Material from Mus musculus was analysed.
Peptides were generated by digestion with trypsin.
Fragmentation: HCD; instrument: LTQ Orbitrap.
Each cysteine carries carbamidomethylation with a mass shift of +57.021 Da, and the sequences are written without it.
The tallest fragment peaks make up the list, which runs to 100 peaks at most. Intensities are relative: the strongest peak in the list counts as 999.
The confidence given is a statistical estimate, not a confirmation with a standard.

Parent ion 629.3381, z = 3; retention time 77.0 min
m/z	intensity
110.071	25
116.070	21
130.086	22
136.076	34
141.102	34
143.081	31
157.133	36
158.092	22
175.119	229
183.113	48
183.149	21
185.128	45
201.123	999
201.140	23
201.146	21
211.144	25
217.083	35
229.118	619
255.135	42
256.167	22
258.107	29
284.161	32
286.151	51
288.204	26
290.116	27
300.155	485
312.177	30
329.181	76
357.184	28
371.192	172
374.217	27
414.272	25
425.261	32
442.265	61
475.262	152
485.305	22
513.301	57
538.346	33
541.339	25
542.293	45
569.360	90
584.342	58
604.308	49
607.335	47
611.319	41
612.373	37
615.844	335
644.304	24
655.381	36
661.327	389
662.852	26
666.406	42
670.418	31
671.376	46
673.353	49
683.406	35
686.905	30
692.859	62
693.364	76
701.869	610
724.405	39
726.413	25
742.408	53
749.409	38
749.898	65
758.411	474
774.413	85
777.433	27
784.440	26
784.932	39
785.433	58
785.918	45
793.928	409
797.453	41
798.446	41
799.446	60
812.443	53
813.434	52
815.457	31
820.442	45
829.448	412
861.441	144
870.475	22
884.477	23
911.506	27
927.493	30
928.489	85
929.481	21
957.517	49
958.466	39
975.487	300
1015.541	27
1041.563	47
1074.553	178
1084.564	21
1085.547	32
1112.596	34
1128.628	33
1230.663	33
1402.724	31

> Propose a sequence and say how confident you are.
- DLAALGDK(+28.03)VNSLGETAQR (0.90)

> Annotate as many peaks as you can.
{"201.12": "a2", "229.12": "b2", "701.87": "y13²⁺", "300.16": "b3", "758.41": "y14²⁺", "829.45": "y16²⁺", "793.93": "y15²⁺", "661.33": "y6", "615.84": "y11²⁺", "975.49": "y9", "175.12": "y1", "1074.55": "y10", "371.19": "b4", "475.26": "y4", "861.44": "y8", "774.41": "y7", "329.18": "int. GDK(+28.03)", "693.36": "y13-H2O²⁺ iso1", "749.90": "y14-NH3²⁺", "692.86": "y13-H2O²⁺", "442.27": "int. LGDK(+28.03)", "286.15": "y2-NH3", "604.31": "y5", "673.35": "y12²⁺", "607.34": "y11-NH3²⁺", "820.44": "y16-H2O²⁺", "185.13": "int. LA", "958.47": "y9-NH3", "749.41": "y14-H2O²⁺", "157.13": "int. LA-CO", "1112.60": "b11", "1402.72": "y13", "143.08": "int. AA", "374.22": "y3", "644.30": "y6-NH3", "158.09": "y1-NH3", "256.17": "int. LAA"}

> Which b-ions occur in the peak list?
b2, b3, b4 and b11.

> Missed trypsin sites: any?
None were missed.

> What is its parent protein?
Spectrin alpha chain, non-erythrocytic 1 (Sptan1, P16546), residues 1281 to 1298.

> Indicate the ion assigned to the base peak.
The peak at m/z 201.123 is assigned to a2, which represents the first 2 residues (DL), charge 1+, minus CO.